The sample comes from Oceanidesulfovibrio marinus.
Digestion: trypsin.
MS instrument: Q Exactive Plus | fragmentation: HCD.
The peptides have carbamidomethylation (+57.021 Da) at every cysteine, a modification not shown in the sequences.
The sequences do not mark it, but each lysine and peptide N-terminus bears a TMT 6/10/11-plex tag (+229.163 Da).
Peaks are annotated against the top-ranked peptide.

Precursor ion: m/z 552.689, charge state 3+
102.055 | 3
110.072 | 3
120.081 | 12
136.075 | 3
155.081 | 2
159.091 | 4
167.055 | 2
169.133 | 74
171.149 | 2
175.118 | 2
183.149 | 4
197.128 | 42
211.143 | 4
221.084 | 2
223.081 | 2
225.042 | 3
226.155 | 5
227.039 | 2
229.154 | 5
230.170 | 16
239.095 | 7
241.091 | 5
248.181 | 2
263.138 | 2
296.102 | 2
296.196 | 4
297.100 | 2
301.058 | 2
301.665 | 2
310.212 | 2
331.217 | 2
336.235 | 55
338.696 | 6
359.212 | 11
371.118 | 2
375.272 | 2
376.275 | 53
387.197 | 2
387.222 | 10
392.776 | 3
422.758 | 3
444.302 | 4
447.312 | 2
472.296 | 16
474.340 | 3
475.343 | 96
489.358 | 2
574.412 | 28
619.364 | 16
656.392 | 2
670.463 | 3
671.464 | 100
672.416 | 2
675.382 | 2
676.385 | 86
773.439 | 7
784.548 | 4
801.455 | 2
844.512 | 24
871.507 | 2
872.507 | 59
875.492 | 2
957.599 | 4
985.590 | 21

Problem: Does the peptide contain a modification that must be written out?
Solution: None to report.

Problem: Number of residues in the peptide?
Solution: Length: 11 residues.

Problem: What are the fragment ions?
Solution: 102.055 (Imm-E) | 120.081 (Imm-F) | 155.081 (int GP) | 169.133 (int PV-CO) | 183.149 (int LP-CO) | 197.128 (int PV) | 211.143 (int LP) | 230.170 (intact tag) | 296.196 (int PVV) | 310.212 (int PVL) | 331.217 (a1) | 336.235 (y4++) | 359.212 (b1) | 376.275 (y1) | 392.776 (y5++) | 444.302 (a2) | 472.296 (b2) | 475.343 (y2) | 574.412 (y3) | 619.364 (b3) | 671.464 (y4) | 676.385 (b4) | 773.439 (b5) | 784.548 (y5) | 844.512 (a6) | 872.507 (b6) | 957.599 (a7) | 985.590 (b7)

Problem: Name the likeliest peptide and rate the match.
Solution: EIFGPVLPVVK, 99%